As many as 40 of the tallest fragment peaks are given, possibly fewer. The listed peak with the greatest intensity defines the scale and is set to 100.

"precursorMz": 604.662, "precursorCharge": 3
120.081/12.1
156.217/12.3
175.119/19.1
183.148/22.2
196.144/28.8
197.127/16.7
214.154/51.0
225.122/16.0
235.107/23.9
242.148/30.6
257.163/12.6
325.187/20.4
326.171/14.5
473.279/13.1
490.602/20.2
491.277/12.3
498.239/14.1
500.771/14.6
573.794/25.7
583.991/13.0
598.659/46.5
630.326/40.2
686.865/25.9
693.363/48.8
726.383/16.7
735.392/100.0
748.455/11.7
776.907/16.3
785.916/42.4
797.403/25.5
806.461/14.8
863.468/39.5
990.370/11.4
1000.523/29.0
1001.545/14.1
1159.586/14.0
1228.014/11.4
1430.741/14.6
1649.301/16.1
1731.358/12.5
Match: QLTPLTGTHGIGYQGLR
How sure: high
Competing matches: none found
Modifications: none | Chemical formula: C80H130N24O24 | Calculated monoisotopic mass: 1810.9690 Da | Backbone bonds with an ion: 9 of 16 | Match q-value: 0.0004 | Protein's organism: Caenorhabditis elegans
Ion assignments: 175.119 y1 +R | 473.279 y4 +QGL | 693.363 y6 +GY | 863.468 y8 +GI | 1000.523 y9 +H | 500.771 y9 2+ | 630.326 y12 2+ +TGT | 686.865 y13 2+ +L | 735.392 y14 2+ +P | 785.916 y15 2+ +T | 242.148 b2 +QL | 726.383 y14-H2O 2+ | 776.907 y15-H2O 2+ | 225.122 b2-NH3 | 325.187 b3-H2O | 326.171 b3-NH3 | 1159.586 b12-NH3 | 214.154 a2 | 598.659 p-H2O 3+

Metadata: The sample was obtained from Caenorhabditis elegans. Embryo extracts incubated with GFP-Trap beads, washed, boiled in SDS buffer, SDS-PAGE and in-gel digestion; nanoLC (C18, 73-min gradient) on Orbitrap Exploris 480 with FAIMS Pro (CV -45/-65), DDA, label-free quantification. The sample: material: embryos; treatment: heat stress (26 °C); extract: GFP-Trap immunoprecipitation. Proteins were digested with trypsin. The instrument was Orbitrap Exploris 480, and the fragmentation method was HCD.